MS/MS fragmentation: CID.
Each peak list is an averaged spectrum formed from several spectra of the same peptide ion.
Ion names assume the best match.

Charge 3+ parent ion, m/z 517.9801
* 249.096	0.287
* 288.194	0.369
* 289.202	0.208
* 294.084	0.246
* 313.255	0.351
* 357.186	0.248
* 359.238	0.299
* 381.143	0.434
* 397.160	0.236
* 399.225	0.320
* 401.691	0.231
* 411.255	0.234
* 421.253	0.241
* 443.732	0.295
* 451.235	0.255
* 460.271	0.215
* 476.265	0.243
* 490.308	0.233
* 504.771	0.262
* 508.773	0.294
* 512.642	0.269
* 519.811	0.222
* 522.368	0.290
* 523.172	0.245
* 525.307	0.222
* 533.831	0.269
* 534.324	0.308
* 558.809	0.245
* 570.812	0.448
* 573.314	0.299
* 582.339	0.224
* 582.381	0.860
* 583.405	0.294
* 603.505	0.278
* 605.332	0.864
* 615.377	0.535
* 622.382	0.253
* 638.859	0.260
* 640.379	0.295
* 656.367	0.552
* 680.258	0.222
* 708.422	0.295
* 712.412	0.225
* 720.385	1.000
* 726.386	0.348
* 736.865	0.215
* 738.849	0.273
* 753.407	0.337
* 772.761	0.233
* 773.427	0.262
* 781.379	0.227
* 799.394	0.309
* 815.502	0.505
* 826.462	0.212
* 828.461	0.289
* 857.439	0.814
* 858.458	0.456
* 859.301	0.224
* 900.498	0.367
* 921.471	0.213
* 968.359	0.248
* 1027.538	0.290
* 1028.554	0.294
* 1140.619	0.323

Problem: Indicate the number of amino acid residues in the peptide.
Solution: It has 14 residues.

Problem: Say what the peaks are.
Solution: y5 573.314; y6 720.385; y7 857.439; y9 1027.538; y10 1140.619; y10(2+) 570.812; y13(2+) 712.412; b6 582.381; b9(2+) 490.308; b11(2+) 582.339; b8-17 815.502; b10-17(2+) 525.307; a3 313.255; internal-LGLH 421.253; y9 isotope 1028.554

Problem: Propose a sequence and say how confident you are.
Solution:
- KLVALGLHFSPLEK (99%)